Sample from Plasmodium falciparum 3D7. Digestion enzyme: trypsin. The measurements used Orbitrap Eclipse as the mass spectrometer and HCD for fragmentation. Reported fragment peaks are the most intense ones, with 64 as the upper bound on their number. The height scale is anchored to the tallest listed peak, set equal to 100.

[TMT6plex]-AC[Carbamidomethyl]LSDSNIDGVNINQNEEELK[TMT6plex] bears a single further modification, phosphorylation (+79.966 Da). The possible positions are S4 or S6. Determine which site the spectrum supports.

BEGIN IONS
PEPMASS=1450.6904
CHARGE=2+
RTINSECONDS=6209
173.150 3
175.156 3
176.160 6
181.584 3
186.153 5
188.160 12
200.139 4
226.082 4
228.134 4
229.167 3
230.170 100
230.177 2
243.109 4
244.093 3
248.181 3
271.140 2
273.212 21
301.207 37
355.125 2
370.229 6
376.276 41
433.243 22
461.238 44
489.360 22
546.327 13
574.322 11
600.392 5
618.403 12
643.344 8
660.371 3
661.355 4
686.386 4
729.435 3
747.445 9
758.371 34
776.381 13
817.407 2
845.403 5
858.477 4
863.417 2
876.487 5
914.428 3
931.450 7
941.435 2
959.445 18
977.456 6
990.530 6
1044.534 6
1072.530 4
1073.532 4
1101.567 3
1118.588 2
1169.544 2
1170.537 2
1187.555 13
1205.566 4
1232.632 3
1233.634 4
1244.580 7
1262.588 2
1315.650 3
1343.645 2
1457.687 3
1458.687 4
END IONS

The site is S6, and the peptide is written [TMT6plex]-AC[Carbamidomethyl]LSDS[Phospho]NIDGVNINQNEEELK[TMT6plex]. Fits S6, not S4: b4 at 661.355 and b5 at 776.381.

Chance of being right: 99%
Marked peaks: int(NI-CO) = 200.139 | int(NE-H2O) = 226.082 | int(NI) = 228.134 | whole tag = 230.170 | int(NQ) = 243.109 | int(NE) = 244.093 | int(GVN) = 271.140 | a1 = 273.212 | b1 = 301.207 | y1 = 376.276 | a2 = 433.243 | b2 = 461.238 | y2 = 489.360 | a3 = 546.327 | b3 = 574.322 | y3-H2O = 600.392 | y3 = 618.403 | b4-H2O = 643.344 | b4 = 661.355 | y4-H2O = 729.435 | y4 = 747.445 | b5-H2O = 758.371 | b5 = 776.381 | b6-H3PO4 = 845.403 | y5-H2O = 858.477 | y5 = 876.487 | b7-H3PO4 = 959.445 | y6 = 990.530 | b8-H3PO4 = 1072.530 | b8-H3PO4 M+1 = 1073.532 | y7-NH3 = 1101.567 | y7 = 1118.588 | b9-H3PO4 = 1187.555 | y8 = 1232.632 | y8 M+1 = 1233.634 | b10-H3PO4 = 1244.580 | b11-H3PO4 = 1343.645 | b12-H3PO4 = 1457.687 | b12-H3PO4 M+1 = 1458.687